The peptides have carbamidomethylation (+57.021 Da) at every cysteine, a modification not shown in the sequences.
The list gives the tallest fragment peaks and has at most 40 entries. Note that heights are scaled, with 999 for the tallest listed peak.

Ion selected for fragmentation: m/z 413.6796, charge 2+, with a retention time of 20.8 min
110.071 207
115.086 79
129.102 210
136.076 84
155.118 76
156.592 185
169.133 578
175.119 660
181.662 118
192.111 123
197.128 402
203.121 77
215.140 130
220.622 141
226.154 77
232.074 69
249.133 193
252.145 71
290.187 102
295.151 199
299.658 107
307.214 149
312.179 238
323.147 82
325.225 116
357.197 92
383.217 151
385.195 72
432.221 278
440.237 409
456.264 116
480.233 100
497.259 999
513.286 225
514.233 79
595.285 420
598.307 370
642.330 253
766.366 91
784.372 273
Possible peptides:
- ACYAADR	90%
Mods: only the fixed ones | Molecular formula: C33H51N11O12S | Calculated monoisotopic mass: 825.3439 Da | Share of listed intensity explained: 18% | Bond coverage: 3 of 6 | Protein: Succinate dehydrogenase flavoprotein subunit (sdhA, O53370) | Organism: Mycobacterium tuberculosis
Peak labels:
| m/z | ion |
|---|---|
| 175.119 | y1+ |
| 595.285 | y5+ |
| 432.221 | y4+ |
| 136.076 | Y immonium |
| 232.074 | b2+ |
Probably co-isolated: KPVMGETGGAHR (3+), giving b2+ 226.154, y2+ 312.179, b3+ 325.225, y3+ 383.217, y4+ 440.237, b4+ 456.264, y5+ 497.259, b5+ 513.286, y6+ 598.307, b6+ 642.330, y8+ 784.372

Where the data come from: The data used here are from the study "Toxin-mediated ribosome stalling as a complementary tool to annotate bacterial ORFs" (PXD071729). The sample was taken from Mycobacterium tuberculosis H37Rv. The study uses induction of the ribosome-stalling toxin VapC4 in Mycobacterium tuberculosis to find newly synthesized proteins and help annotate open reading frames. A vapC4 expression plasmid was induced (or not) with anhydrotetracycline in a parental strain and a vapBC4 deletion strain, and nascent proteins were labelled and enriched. Digestion: trypsin. MS used: Orbitrap Eclipse.